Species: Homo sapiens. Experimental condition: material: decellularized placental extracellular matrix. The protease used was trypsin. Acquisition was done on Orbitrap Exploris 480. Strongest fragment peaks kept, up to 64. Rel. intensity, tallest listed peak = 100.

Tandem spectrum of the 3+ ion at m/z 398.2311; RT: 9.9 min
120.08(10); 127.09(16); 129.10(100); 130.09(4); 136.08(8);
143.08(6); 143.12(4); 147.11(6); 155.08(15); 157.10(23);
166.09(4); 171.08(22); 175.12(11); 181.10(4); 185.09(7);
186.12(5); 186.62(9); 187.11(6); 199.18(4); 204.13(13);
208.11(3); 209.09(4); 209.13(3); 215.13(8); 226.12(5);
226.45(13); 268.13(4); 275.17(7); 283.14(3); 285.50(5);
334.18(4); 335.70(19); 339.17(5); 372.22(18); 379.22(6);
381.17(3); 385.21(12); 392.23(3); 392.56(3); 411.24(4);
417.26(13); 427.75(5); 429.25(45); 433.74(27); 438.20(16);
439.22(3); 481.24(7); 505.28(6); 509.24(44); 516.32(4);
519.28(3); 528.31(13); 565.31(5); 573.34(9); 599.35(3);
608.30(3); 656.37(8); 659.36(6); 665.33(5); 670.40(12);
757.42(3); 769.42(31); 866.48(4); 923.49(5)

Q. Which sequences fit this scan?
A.
#1 QPLPSPGVGGKR [secure]

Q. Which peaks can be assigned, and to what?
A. y_7^2 = 335.70, y_4 = 417.26, y_7 = 670.40, y_1 = 175.12, y_6 = 573.34, b_5-H2O = 505.28, b_7-H2O = 659.36, y_8^2 = 379.22, b_2 = 226.12, y_9^3 = 285.50, y_9^2 = 427.75, y_5 = 516.32, b_2-NH3 = 209.09, b_2-H2O = 208.11, y_8 = 757.42, precursor-NH3^3 = 392.56, y_4^2 = 209.13, precursor-H2O^3 = 392.23